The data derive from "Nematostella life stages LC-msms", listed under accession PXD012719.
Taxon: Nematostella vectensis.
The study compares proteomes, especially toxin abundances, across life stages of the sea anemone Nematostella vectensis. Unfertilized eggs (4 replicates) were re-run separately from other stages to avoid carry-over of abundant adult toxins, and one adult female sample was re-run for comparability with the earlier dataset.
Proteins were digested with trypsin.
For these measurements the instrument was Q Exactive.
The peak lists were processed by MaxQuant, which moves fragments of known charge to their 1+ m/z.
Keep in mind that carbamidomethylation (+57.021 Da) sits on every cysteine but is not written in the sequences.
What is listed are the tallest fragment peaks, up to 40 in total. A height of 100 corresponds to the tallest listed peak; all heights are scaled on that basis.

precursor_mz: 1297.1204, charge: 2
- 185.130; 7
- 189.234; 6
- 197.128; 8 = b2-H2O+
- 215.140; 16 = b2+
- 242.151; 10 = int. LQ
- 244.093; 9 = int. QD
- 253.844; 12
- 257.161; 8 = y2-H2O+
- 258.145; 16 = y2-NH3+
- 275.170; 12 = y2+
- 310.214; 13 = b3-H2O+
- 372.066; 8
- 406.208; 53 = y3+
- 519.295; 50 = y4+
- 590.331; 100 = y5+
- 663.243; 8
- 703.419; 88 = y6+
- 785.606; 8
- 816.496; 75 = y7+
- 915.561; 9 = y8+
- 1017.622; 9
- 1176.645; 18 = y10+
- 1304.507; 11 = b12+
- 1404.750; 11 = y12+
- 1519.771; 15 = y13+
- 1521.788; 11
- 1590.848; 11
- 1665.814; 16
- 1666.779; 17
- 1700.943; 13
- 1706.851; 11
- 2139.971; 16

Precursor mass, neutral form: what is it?
2592.226 Da; that is (m/z − 1.00728) times 2.

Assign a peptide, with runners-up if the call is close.
ITLQDSDDDADDLCTVIIALMQK, 99%

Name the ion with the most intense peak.
mz=590.331; ion=y5+; description=the last 5 residues (ALMQK), charge 1+

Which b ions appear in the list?
b2 and b12.

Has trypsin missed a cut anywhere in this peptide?
No missed sites.

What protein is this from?
Uncharacterized protein (NEMVEDRAFT_v1g243450, A7S7W7), residues 367 to 389.